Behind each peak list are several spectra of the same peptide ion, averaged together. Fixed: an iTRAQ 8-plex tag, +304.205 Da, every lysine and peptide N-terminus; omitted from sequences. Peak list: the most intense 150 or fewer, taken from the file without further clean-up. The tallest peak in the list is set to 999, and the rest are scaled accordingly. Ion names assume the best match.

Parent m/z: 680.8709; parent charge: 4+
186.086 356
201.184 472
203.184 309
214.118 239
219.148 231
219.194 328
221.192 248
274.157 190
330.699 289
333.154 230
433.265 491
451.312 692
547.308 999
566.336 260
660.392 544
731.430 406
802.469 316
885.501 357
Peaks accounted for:
  451.312 y1
  566.336 y2
  433.265 b1
  547.308 b2
  660.392 b3
  731.430 b4
  802.469 b5
  885.501 b6-H2O
  186.086 internal NA
  214.118 internal VN
  333.154 internal NAF
Sequence: QNLAATFVNAFVNAGFGQDK
ID confidence: 0.90
Close rivals: none
Formula: C109[13C]14H190N32[15N]2O35
Monoisotopic mass: 2719.4543 Da
Intensity explained: 70%
Cleavages seen: 7 of 19
Species: Arabidopsis thaliana
Residues whose order the peaks leave open: T6-Q18

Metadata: In terms of species, the sample is from Arabidopsis thaliana. Fragmentation | HCD.